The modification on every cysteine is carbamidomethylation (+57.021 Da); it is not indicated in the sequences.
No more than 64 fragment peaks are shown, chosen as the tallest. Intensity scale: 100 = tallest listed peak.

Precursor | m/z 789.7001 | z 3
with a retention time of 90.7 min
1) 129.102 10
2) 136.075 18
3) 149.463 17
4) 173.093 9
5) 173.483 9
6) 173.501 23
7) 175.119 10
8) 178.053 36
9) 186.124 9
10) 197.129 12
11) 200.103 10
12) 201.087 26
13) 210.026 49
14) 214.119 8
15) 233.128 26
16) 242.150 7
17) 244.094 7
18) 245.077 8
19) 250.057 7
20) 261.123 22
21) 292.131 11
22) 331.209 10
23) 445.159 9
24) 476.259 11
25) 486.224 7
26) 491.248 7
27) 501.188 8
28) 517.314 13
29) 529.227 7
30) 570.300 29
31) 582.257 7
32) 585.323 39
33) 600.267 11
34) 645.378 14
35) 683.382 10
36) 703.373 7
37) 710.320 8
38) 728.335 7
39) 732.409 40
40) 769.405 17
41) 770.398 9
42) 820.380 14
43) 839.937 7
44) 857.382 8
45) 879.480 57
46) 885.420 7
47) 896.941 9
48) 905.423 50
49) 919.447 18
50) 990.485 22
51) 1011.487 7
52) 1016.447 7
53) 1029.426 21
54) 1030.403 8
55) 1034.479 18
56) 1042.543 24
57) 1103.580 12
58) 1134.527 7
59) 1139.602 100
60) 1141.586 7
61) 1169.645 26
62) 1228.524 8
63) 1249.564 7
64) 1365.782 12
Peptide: GPSSEAAQEGDAQPYFSQSVGVR
Confidence: 99%
Molecular formula: C100H151N29O38 | Cleavages seen: 13 of 22 | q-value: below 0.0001 | Source protein: Protein transport protein Sec16A (Sec16a, E9QAT4) | Measured neutral mass: 2366.078 Da
Annotation:
imm(Y)	136.075
y(1)	175.119
a(3)	214.119
internal-GDA	244.094
y(3)	331.209
y(5)	517.314
b(6)	529.227
y(10)^2+	570.300
b(7)-H2O	582.257
b(7)	600.267
y(6)	645.378
b(8)-H2O	710.320
b(8)	728.335
y(7)	732.409
y(15)^2+	820.380
b(9)	857.382
y(8)	879.480
y(19)-NH3^2+	1011.487
b(11)	1029.426
y(9)	1042.543
y(10)	1139.602
b(13)	1228.524

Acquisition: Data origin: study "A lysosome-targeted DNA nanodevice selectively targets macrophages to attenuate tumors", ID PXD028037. Source species: Mus musculus. Enzyme: trypsin. The peptide ions were fragmented by HCD; the mass spectrometer was Orbitrap Fusion Lumos.